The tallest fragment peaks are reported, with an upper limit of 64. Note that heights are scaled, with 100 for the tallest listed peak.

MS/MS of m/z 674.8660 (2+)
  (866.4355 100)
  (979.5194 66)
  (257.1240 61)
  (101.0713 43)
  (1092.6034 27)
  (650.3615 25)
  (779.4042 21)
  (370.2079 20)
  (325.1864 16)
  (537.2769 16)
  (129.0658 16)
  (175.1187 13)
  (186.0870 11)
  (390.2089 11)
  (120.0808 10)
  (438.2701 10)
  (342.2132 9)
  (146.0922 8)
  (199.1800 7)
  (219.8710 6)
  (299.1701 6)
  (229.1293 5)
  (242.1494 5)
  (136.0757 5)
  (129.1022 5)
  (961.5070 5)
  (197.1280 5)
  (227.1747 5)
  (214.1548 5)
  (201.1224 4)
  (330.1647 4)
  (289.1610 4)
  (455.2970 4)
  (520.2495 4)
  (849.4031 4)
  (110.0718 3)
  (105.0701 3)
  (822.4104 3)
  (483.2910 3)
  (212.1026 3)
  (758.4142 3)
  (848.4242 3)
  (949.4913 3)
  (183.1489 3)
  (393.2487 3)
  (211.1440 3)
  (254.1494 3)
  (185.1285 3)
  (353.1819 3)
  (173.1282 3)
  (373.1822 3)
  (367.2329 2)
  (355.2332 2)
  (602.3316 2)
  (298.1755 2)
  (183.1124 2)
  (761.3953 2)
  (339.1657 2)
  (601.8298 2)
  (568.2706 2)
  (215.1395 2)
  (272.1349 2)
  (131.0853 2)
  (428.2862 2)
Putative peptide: AGQLLSELFTNR
How sure: likely, 80%
Other contenders: AGQLISELFTNR, long shot, 15%
Mass alone cannot separate the I and L versions.
Measured neutral mass: 1347.717 Da
Matched peaks under the best match:
mz,ion
866.4355,y7
979.5194,y8
257.1240,b3
101.0713,a2
1092.6034,y9
650.3615,y5
779.4042,y6
370.2079,b4
537.2769,y4
129.0658,b2
175.1187,y1
186.0870,internal GQ
390.2089,y3
120.0808,immonium F
342.2132,a4
199.1800,internal LL-CO
299.1701,internal GQL
229.1293,a3
242.1494,internal QL
961.5070,y8-H2O
227.1747,internal LL
214.1548,internal QL-CO
201.1224,internal LS
330.1647,internal LSE
289.1610,y2
455.2970,a5
520.2495,y4-NH3
849.4031,y7-NH3
483.2910,b5
848.4242,y7-H2O
353.1819,b4-NH3
173.1282,internal LS-CO
373.1822,y3-NH3
355.2332,internal QLL
602.3316,y10-H2O++ isotope
183.1124,internal LS-H2O
761.3953,y6-H2O
601.8298,y10-H2O++
272.1349,y2-NH3

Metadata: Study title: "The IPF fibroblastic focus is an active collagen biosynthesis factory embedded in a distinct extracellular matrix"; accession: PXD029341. The sample originates from Homo sapiens. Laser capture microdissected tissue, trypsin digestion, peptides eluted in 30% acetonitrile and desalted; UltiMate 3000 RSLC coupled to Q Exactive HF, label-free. Conditions of this sample: material: lung tissue, laser capture microdissected; clinical group: idiopathic pulmonary fibrosis. The peptides result from digestion with trypsin. MS instrument: Q Exactive HF | fragmentation: HCD.